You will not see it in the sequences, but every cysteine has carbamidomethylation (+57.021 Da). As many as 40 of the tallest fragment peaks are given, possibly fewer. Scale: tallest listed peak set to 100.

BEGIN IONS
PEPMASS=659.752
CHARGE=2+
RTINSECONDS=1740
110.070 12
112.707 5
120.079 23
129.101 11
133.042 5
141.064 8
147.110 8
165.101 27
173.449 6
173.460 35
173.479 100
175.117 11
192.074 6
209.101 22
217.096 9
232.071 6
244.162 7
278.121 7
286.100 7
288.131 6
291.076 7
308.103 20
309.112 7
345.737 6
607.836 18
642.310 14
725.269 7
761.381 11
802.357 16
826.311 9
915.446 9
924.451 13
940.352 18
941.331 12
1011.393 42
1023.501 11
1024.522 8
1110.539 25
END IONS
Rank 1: FCANTCTECR
Posterior probability: 0.99
Chemical formula: C50H79N17O19S3
Matched intensity: 24%
Fragment matches:
120.079: imm. F
133.042: imm. C(cam)
175.117: y1+
308.103: b2+
725.269: y5+
826.311: y6+
940.352: y7+
1011.393: y8+

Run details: Taxon: Labeo rohita. The sample: material: intestine tissue; treatment: vehicle (PBS injection); time: 48 hours post infection. Proteins were cut into peptides with trypsin. MS2 spectra: HCD, acquired on Orbitrap Fusion.